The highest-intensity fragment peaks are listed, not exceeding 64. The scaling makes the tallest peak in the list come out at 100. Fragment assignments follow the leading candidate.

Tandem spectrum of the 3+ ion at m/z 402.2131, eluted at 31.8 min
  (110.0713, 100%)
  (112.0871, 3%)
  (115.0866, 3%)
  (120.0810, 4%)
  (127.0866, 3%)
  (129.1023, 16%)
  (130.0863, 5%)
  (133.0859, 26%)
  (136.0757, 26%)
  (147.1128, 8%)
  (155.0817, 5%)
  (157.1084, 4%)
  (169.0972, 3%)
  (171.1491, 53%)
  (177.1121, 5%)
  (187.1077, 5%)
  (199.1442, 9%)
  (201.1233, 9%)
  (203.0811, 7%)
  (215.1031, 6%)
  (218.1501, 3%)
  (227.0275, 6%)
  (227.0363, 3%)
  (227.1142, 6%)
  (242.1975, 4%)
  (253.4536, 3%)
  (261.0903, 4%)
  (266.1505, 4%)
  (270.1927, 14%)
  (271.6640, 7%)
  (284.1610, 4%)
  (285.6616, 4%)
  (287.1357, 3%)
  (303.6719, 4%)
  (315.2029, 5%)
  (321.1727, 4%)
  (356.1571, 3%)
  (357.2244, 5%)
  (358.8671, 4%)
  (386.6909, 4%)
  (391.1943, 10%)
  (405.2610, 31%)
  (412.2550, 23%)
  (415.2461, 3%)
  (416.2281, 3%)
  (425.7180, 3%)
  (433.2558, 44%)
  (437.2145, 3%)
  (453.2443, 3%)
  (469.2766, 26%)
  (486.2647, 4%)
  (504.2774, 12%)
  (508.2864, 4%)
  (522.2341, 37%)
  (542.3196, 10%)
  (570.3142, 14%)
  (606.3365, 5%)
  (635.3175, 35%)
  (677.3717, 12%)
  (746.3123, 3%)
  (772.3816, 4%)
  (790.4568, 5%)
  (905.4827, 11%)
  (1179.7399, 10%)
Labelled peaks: 110.07 = imm(H), 433.26 = b3, 522.23 = y4, 635.32 = y5, 405.26 = a3, 136.08 = imm(Y), 570.31 = b4, 270.19 = b2, 542.32 = a4, 201.12 = internal LS, 357.22 = internal LSR, 261.09 = y2-H2O, 242.20 = a2, 772.38 = y6, 486.26 = internal LSRE, 285.66 = b4++, 386.69 = y6++, 415.25 = b3-H2O, 112.09 = imm(R-NH3), 416.23 = b3-NH3, 127.09 = b2-NH3++
Assignment: RLYHLSREM 0.99
Theoretical neutral mass: 1203.6183 Da
Precursor error: -0.7 ppm
Explained intensity: 51%
Protein match: Eukaryotic translation initiation factor 3 subunit A (EIF3A, Q14152)
Precursor neutral mass: 1203.617 Da
Another precursor seems to contribute: VVVDIAHGPPAK (3+, m/z 401.57): 147.11 = y1, 199.14 = b2, 218.15 = y2, 315.20 = y3, 412.26 = y4, 469.28 = y5, 606.34 = y6, 677.37 = y7, 790.46 = y8, 905.48 = y9

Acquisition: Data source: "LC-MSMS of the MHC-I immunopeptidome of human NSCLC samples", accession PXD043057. Derived from Homo sapiens. The sample: material: lung tumor tissue; clinical group: non-small cell lung carcinoma; extract: MHC class I immunoprecipitation (W6/32), eluted peptides. Protease digestion: not performed. Mass spectrometer: orbitrap.